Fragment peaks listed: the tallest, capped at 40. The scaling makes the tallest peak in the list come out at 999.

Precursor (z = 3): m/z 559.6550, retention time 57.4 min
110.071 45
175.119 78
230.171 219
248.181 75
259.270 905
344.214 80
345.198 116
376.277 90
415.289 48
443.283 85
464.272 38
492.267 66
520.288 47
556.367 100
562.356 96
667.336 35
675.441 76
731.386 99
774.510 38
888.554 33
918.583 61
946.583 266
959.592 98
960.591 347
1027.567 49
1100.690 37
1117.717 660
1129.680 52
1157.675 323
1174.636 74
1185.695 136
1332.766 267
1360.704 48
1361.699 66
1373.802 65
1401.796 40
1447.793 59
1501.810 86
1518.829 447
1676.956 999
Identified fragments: y1 +R = 175.12, y4 +PFT = 520.29, y6 +PN = 731.39, y8 +PK[TMT6plex] = 1185.70, y9 +F = 1332.77, b1 +[TMT6plex]-D = 345.20, b2 +F = 492.27, b4 +PK[TMT6plex] = 946.58, b6 +PN = 1157.68, b8 +PF = 1401.80, a2 = 464.27, a4 = 918.58, a6 = 1129.68, a8 = 1373.80, precursor = 1676.96, intact tag = 230.17
Best hit: [TMT6plex]-DFPK[TMT6plex]PNPFTR
Chance of being right: 0.99
Formula: C73[13C]8H123N17[15N]2O19 | Error: -1.2 ppm | Cleavages seen: 6 of 9 | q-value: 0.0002 | Taxon: Bacillus subtilis

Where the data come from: Species sampled: Bacillus subtilis PY79. Sample conditions: strain: PY79; material: mature spores; extract: high pH reversed-phase peptide fraction; fraction: 7. Proteins were proteolysed with trypsin. The instrument used was Orbitrap Fusion.